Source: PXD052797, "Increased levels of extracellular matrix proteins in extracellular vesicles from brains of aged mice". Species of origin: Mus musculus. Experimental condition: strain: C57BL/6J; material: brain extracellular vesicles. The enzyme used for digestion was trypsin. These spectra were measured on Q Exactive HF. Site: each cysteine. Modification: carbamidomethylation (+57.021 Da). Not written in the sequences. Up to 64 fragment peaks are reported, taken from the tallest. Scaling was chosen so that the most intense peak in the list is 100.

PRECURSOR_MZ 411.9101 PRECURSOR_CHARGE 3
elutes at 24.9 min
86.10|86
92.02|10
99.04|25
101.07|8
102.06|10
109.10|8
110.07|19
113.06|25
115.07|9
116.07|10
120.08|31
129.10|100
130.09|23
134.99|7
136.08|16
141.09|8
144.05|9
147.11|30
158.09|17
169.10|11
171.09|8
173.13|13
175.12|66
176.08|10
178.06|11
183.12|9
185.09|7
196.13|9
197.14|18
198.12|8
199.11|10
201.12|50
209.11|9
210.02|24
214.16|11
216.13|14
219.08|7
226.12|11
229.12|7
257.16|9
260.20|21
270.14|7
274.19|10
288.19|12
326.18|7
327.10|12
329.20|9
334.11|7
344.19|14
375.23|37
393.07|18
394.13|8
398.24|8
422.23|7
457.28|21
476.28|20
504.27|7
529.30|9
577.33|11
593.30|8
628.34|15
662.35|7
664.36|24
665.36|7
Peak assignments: y1 (175.12) | y2 (274.19) | y3 (375.23) | y4 (476.28) | y5 (577.33) | y6 (664.36) | b2 (216.13) | b3 (344.19) | b4 (457.28) | b6++ (329.20) | y1-NH3 (158.09) | y2-NH3 (257.16) | b2-H2O (198.12) | b3-H2O (326.18) | imm. L/I (86.10) | imm. Q (101.07)
Top hit: SKQILSTTTVR (prob. 0.99)
Molecular formula: C52H96N16O18
Intensity explained: 34%
Cleavages seen: 9 of 10
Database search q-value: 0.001
Order not shown by the fragments: S1-K2